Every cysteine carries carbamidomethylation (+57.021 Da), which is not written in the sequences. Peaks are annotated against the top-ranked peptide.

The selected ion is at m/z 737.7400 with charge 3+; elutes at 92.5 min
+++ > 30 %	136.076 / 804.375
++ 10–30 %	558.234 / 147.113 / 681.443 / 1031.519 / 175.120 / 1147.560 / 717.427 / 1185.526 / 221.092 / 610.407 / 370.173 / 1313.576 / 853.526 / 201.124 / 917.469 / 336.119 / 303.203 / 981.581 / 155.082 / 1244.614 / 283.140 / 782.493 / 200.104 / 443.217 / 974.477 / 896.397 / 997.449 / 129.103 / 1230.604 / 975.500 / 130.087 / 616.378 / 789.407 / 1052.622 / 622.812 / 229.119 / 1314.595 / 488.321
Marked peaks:
y1-H2O: 129.103
y1-NH3: 130.087
y1: 147.113
y3: 303.203
b5: 610.407
b6: 681.443
b7: 782.493
y7: 789.407
b8: 853.526
y8: 917.469
b9: 981.581
y9: 1031.519
b10: 1052.622
y11: 1230.604
Candidate sequences: {"LRNLIATAQAQNQQQTEGVK": 0.90}
Modifications: none
Molecular formula: C92H159N31O32
Error: +9.7 ppm
Share of listed intensity explained: 29%
Protein match: STAGA complex 65 subunit gamma (SUPT7L, O94864)
Residues: 76-95
Measured neutral mass: 2210.198 Da

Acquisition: The sample was taken from Homo sapiens. Recorded for this sample: strain: HEK293T; material: cells; method: Q Exactive, data-dependent MS/MS. The proteins underwent trypsin digestion. Fragmented by HCD.